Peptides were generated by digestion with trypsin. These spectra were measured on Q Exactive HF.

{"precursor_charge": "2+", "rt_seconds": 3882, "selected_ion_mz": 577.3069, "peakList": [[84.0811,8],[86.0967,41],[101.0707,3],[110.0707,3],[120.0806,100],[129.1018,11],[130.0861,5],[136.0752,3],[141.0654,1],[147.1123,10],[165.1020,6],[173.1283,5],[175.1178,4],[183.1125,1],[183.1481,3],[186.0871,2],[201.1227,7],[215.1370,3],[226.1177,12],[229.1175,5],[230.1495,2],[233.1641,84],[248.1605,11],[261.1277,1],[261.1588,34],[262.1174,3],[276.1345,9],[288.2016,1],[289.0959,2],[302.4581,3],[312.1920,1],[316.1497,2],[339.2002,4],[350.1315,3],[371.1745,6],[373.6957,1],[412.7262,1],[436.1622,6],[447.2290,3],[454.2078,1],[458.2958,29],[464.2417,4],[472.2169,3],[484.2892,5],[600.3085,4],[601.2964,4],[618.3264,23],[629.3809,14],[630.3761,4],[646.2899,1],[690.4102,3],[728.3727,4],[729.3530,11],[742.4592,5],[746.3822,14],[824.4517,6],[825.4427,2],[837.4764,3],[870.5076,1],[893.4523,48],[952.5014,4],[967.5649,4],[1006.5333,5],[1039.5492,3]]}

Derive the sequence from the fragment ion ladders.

Converting the precursor at m/z 577.3069 (2+) to neutral mass gives 1152.599 Da.

The y-ion series, read from the C-terminus, with a start of 19.018 (water plus a proton):
y1 147.1123: +128.0945 = K
y2 248.1605: +101.0482 = T
y4 458.2958: +210.1353 = a gap (could be L/I + P, in either order)
y5 618.3264: +160.0306 = C(+57.02)
y6 746.3822: +128.0558 = Q
y7 893.4523: +147.0701 = F
y8 1006.5333: +113.0810 = L/I
End of the y ladder to MH+: 147.07 = F

So far the sequence reads FLFQC[+57.0215]<210.1353>TK, with masses in place of the unread parts. Leu and Ile weigh the same, so both are written L.

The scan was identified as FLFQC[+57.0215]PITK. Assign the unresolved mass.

- PI: calculated 210.137, observed 210.1353
The whole peptide comes to 1152.600 Da, against 1152.599 measured.

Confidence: 99%
Ions assigned: 84.0811 (imm(K-NH3)); 86.0967 (imm(L/I)); 101.0707 (imm(Q)); 120.0806 (imm(F)); 129.1018 (y1-H2O); 130.0861 (y1-NH3); 147.1123 (y1); 215.1370 (internal IT); 230.1495 (y2-H2O); 233.1641 (a2); 248.1605 (y2); 261.1588 (b2); 276.1345 (internal FQ); 289.0959 (internal QC[+57.0215]); 312.1920 (internal PIT); 371.1745 (internal C[+57.0215]PI); 373.6957 (y6^2+); 436.1622 (internal FQC[+57.0215]); 447.2290 (y7^2+); 458.2958 (y4); 601.2964 (y5-NH3); 618.3264 (y5); 728.3727 (y6-H2O); 729.3530 (y6-NH3); 746.3822 (y6); 893.4523 (y7); 1006.5333 (y8)